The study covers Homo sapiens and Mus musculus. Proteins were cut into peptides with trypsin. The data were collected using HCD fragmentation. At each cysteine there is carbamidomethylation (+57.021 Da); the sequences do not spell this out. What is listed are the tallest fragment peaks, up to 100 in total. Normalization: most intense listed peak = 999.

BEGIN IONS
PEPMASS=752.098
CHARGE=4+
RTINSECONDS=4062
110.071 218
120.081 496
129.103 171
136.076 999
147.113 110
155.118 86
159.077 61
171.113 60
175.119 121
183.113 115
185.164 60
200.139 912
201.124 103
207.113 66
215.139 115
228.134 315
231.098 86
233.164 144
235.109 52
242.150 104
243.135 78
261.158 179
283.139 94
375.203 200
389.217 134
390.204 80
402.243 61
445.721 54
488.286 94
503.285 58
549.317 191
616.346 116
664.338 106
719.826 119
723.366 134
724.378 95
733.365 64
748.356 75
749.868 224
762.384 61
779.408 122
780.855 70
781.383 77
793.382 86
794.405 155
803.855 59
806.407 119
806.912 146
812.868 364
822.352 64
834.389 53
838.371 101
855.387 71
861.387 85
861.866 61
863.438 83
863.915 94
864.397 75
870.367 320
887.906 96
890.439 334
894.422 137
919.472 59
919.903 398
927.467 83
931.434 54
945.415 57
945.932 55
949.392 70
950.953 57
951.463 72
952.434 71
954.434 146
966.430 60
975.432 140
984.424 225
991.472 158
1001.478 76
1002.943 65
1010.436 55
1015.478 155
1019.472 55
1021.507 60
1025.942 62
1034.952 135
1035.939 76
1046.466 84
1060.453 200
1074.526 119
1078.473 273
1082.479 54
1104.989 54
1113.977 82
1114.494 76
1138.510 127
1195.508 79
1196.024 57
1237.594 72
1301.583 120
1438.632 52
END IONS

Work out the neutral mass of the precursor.
3004.363 Da. Working: subtract the proton mass 1.00728 from the m/z, then multiply by 4.

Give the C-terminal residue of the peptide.
Residue: arginine (R).

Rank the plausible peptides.
NIFLQYASTEVDGEHYM[Oxidation]TPEDFVQR
Match probability: 99%
Other contenders: none in contention

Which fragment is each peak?
imm(H) 110.071
imm(F) 120.081
imm(Y) 136.076
int(AS) 159.077
y1 175.119
a2 200.139
int(YA-CO) 207.113
b2 228.134
int(TE) 231.098
int(IF-CO) 233.164
int(YA) 235.109
int(LQ) 242.150
int(IF) 261.158
b3 375.203
int(FLQ) 389.217
y3 402.243
y7++ 445.721
b4 488.286
y4 549.317
b5 616.346
y5 664.338
y11++ 719.826
b6-NH3 762.384
b6 779.408
y13-CH4SO++ 780.855
y6 793.382
y13-H2O++ 803.855
y13++ 812.868
y14-CH4SO++ 838.371
y14-NH3++ 861.866
y14++ 870.367
y15-CH4SO++ 887.906
y7 890.439
b8-H2O 919.472
y15++ 919.903
y16-H2O++ 975.432
y16++ 984.424
y8 991.472
y17-CH4SO++ 1002.943
b9-NH3 1021.507
y17-H2O++ 1025.942
y17++ 1034.952
y18-CH4SO++ 1046.466
y9-CH4SO 1074.526
y18++ 1078.473
y19-H2O++ 1104.989
y19++ 1113.977
y9 1138.510
y20++ 1195.508
y10 1301.583
y11 1438.632

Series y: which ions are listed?
y1, y3, y4, y5, y6, y7, y8, y9, y10, y11, y13, y14, y15, y16, y17, y18, y19 and y20.

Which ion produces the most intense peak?
You are looking at imm(Y) at m/z 136.076, which corresponds to the immonium ion of tyrosine.

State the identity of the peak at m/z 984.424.
The signal at m/z 984.424 is annotated y16++: the last 16 residues (EVDGEHYMTPEDFVQR), charge 2+.

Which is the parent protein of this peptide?
Electrogenic aspartate/glutamate antiporter SLC25A12, mitochondrial (Slc25a12, Q8BH59, Mus musculus), residues 18 to 42.